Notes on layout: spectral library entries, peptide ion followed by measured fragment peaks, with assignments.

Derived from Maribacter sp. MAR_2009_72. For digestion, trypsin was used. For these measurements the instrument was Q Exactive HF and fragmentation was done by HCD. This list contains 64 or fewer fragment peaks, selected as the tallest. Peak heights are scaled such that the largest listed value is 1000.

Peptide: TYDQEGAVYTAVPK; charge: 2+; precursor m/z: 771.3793
108.542; 63
110.071; 92
116.071; 599
129.102; 343 y1-H2O
130.085; 64 y1-NH3
133.060; 80
136.075; 172 immonium Y
147.113; 262 y1
175.119; 522
185.164; 65
197.128; 105
198.085; 87
215.137; 105
216.096; 102
226.153; 88 y2-H2O
227.173; 67
237.123; 795 a2
242.112; 77
244.092; 146
244.165; 526 y2
260.195; 198
265.116; 149 b2
270.079; 70
270.108; 1000
288.119; 675
304.068; 109
304.108; 161
318.174; 99
359.189; 219
369.170; 59
375.220; 126
387.188; 396
411.222; 97
472.277; 67
488.311; 60
498.256; 262
512.307; 115
515.320; 56 y5
545.258; 74
611.341; 87
678.374; 163 y6
710.323; 109
714.596; 63
727.216; 66
727.351; 877
740.362; 90
753.360; 219
754.351; 96
762.385; 61 precursor-H2O++
777.442; 74 y7
827.413; 238
878.374; 59
905.493; 146 y9
924.441; 59
931.460; 81
941.439; 235
1025.481; 74
1034.522; 199 y10
1042.504; 876
1138.561; 82
1155.589; 663
1254.647; 151
1277.624; 197 y12
1299.646; 81
Confidence: 99%